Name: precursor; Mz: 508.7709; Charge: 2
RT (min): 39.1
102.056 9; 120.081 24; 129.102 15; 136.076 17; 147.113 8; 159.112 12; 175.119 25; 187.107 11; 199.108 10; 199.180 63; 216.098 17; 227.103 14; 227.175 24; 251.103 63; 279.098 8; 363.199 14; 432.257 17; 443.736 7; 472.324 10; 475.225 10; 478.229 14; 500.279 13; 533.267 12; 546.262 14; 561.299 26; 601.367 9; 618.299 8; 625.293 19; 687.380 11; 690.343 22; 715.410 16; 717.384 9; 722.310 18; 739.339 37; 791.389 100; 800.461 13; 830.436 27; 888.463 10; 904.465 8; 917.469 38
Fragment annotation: y1 (175.119) | y4 (472.324) | y5 (601.367) | y6 (715.410) | y7 (830.436) | y8 (917.469) | b2 (187.107) | a2 (159.112) | imm E (102.056)
First choice: VSDNEALLR (confidence 0.99)
Theoretical neutral mass: 1015.5298 Da | Error: -2.5 ppm | Matched intensity: 20% | Residues whose order the peaks leave open: A6-L8
Probably mixed in: LLTEEGVTR [z=2] - b2 (227.175) | y4 (432.257) | y5 (561.299) | y6 (690.343) | y7 (791.389)

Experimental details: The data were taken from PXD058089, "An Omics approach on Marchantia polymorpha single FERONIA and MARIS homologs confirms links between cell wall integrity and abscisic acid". Taxonomy: Marchantia polymorpha. The sample: run type: fraction series; material: thallus with rhizoids; pooled conditions: Tak-1, Tak-2, Mpfer-1, Mpmri-1; extract: strong cation exchange fractionation; fraction: SCX fraction 5. The peptides come from proteins digested with trypsin. The instrument was Q Exactive Plus, and the fragmentation method was HCD.